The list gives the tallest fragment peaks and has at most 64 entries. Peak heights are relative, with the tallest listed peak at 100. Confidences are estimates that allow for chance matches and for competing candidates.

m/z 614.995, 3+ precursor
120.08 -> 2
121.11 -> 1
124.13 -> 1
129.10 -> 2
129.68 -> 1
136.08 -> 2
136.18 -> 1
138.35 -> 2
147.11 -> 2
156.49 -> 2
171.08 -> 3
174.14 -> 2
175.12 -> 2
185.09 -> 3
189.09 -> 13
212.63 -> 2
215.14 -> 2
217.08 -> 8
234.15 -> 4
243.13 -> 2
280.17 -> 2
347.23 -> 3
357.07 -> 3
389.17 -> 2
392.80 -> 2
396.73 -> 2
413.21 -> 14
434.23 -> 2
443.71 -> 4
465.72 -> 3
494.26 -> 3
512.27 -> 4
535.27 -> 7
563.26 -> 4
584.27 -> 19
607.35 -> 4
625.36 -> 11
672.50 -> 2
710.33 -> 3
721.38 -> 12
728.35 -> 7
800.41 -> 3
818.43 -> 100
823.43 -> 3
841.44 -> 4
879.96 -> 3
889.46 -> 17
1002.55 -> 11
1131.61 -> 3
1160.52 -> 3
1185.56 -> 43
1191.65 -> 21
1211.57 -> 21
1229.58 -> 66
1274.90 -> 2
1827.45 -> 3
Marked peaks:
147.11  y1 +K
234.15  y2 +S
434.23  y4 +EA
535.27  y5 +T
721.38  y7 +SV
818.43  y8 +P
889.46  y9 +A
1002.55  y10 +L
217.08  b2 +SE
728.35  b7
841.44  b8 +L
129.10  y1-H2O
800.41  y8-H2O
710.33  b7-H2O
823.43  b8-H2O
189.09  a2
185.09  int. PS
389.17  int. TEAS
413.21  int. PTVD
512.27  int. PTVDV
625.36  int. PTVDVL
Putative peptide: SEPTVDVLLAPSVTEASK
Conf.: firm
Modifications: none
Chemical formula: C80H135N19O30
Monoisotopic mass: 1841.9622 Da
Matched intensity: 49%
Bond coverage: 10 of 17
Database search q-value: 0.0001
From protein: Large ribosomal subunit protein mL53 (LOC113502236, A0A7E5WFQ7)
Protein positions: 78-95
Taxon: Trichoplusia ni
Residues the ladder does not order: S1-E2, P3-V7, S12-V13, E15-A16

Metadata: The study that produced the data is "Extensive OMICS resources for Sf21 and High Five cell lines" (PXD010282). Species listed for the study: Spodoptera frugiperda and Trichoplusia ni. The sample: strain: High Five; material: cells; extract: tryptic peptides, high pH reversed-phase prefractionated; method: MaxQuant Andromeda peak list, HCD FTMS. For digestion, trypsin was used. Multiply charged fragments may be listed at their singly charged m/z, since the data were charge-deconvoluted.